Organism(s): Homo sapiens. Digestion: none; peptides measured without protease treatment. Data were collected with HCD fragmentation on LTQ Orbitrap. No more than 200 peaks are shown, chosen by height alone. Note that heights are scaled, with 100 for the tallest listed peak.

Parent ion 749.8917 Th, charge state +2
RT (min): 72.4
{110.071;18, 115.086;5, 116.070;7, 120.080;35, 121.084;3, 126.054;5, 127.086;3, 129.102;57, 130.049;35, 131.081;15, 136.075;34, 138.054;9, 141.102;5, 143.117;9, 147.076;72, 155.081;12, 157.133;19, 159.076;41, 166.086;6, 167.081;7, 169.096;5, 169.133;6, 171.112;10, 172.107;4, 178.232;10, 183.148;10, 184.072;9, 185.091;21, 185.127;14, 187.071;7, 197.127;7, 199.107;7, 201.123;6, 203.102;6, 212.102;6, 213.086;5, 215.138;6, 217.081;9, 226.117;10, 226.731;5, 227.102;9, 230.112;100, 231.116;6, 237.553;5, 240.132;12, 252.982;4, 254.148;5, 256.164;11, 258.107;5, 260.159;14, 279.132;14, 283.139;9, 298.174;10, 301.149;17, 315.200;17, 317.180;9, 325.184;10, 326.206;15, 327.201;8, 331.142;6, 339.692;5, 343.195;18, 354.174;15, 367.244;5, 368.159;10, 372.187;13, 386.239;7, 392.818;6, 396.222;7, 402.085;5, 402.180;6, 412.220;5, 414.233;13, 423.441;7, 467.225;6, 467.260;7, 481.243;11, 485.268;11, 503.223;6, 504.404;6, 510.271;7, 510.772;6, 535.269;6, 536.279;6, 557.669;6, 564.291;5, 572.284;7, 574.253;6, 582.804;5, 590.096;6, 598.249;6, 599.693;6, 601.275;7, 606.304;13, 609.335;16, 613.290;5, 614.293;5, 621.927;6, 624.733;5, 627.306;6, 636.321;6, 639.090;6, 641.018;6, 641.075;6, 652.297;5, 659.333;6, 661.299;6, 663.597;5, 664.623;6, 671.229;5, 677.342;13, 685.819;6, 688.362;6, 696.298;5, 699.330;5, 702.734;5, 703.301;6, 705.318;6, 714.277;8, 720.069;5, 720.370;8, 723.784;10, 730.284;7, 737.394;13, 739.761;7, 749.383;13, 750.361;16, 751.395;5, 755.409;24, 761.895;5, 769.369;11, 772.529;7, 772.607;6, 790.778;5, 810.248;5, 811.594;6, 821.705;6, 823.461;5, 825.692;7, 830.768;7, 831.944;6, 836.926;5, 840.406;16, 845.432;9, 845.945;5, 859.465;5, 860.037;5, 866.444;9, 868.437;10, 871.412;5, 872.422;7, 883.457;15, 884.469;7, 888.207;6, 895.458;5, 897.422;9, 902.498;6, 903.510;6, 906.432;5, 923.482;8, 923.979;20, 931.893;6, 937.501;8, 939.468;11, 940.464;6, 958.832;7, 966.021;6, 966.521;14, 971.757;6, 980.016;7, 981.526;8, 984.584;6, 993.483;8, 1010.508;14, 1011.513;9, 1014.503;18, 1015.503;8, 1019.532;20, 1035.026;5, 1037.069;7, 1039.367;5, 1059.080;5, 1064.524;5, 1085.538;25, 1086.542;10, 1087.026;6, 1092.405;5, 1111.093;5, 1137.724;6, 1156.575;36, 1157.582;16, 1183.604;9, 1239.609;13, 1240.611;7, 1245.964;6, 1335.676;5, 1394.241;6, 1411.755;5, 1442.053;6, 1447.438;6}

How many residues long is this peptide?
Peptide length = 14 residues.

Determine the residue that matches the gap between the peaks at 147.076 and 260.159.
Peak-to-peak difference 113.083; matches leucine or isoleucine (L/I), residue mass 113.084.

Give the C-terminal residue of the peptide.
Q (glutamine).

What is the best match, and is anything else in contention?
SAAIAAMQKFYGLQ
Confidence: confident

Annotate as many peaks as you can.
y1 +Q	147.08
y2 +L	260.16
y3 +G	317.18
y5 +FY	627.31
y6 +K	755.41
y7 +Q	883.46
y8 +M	1014.50
y9 +A	1085.54
y10 +A	1156.58
b2 +SA	159.08
b3 +A	230.11
b4 +I	343.20
b5 +A	414.23
b6 +A	485.27
b10	1019.53
b10(2+)	510.27
b12 +YG	1239.61
y1-NH3	130.05
y7-NH3	866.44
b3-H2O	212.10
b4-H2O	325.18
b5-H2O	396.22
b6-H2O	467.26
b13-NH3	1335.68
a2	131.08
a4	315.20
a5	386.24
GL-CO internal	143.12
AI-CO internal	157.13
GL internal	171.11
AI internal	185.13
AAI internal	256.16
AAIA internal	327.20
AMQ internal	331.14
FYG internal	368.16
AAMQ internal	402.18
FYGL internal	481.24
MQKF internal	535.27
immonium F	120.08
immonium Y	136.08
immonium F+i	121.08
b3+i	231.12
b10(2+)+i	510.77
y8+i	1015.50
y9+i	1086.54
y10+i	1157.58
b12+i	1240.61

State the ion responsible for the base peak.
m/z 230.112 is b3: the first 3 residues (SAA), charge 1+.